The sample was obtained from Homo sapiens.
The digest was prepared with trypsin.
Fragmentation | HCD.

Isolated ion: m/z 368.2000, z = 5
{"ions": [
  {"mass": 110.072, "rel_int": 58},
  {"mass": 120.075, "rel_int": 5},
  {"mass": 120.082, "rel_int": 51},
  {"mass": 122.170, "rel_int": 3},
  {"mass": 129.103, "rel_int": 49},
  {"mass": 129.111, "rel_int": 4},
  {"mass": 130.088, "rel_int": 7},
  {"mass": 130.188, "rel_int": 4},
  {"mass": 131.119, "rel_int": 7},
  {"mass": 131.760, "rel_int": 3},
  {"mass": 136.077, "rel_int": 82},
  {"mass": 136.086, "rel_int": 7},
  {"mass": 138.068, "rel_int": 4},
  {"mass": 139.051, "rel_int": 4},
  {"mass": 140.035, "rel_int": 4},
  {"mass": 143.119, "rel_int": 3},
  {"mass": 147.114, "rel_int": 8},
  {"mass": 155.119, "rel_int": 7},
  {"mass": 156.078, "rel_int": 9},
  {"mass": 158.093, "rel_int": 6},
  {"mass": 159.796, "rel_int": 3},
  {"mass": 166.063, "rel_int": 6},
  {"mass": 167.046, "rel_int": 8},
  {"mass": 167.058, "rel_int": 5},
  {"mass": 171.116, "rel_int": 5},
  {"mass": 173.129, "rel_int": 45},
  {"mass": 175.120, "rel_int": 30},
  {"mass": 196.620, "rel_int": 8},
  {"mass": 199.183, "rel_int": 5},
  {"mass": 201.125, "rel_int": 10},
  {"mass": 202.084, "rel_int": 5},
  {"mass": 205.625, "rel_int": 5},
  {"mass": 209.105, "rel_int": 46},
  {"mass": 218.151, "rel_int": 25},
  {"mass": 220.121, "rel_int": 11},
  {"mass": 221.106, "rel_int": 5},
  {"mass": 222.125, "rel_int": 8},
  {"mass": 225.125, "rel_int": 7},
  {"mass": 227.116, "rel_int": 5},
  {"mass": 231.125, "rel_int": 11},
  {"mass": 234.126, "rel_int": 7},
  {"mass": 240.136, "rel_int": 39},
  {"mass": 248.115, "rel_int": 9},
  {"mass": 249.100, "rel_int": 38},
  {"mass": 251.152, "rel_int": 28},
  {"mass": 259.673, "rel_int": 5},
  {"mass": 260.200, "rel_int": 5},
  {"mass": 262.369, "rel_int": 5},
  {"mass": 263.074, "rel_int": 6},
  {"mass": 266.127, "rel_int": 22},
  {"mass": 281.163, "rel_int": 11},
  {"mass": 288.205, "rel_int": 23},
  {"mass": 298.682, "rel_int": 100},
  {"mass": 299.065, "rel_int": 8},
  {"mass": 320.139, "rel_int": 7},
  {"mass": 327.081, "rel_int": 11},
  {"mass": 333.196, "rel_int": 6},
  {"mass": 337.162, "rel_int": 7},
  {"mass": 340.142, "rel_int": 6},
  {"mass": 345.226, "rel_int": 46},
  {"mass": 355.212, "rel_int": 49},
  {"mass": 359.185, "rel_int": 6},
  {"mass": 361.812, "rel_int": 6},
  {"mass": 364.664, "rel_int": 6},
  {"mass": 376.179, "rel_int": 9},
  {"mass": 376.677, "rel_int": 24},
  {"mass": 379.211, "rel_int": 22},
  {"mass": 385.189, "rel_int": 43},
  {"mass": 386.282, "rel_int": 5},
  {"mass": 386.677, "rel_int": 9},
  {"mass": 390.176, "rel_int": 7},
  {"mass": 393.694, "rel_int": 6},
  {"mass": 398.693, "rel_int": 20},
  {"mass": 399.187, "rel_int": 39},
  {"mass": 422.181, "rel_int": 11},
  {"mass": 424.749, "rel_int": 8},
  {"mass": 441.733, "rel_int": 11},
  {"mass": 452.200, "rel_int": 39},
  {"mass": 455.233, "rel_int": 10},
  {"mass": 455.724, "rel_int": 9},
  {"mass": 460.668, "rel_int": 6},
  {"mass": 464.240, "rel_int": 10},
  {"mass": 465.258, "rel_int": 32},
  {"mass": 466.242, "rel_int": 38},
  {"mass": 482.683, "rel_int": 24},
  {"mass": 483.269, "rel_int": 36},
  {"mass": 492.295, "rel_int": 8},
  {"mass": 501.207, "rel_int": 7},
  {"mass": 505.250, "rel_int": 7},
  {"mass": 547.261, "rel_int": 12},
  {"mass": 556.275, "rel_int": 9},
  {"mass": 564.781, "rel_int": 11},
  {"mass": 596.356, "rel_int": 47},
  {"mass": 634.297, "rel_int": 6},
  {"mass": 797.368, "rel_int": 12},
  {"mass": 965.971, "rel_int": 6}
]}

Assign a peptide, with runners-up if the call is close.
QKHQEYLNSILQHAK
ID confidence: high, 85%

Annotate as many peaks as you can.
{"110.072": "Imm-H", "120.082": "b2-H2O++", "129.103": "y1-H2O+", "130.088": "y1-NH3+", "136.077": "Imm-Y", "147.114": "y1+", "201.125": "y2-NH3+", "218.151": "y2+", "240.136": "b2-NH3+", "298.682": "y5++", "337.162": "int(QHA)", "355.212": "y3+", "379.211": "int(LQH)", "398.693": "b6-H2O++", "399.187": "b6-NH3++", "455.233": "b7-H2O++", "455.724": "b7-NH3++", "464.240": "b7++", "465.258": "y4-H2O+", "466.242": "y4-NH3+", "483.269": "y4+", "492.295": "int(ILQH)", "564.781": "b9++", "596.356": "y5+", "634.297": "b5-NH3+", "797.368": "b6-NH3+"}

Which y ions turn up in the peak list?
y1, y2, y3, y4 and y5.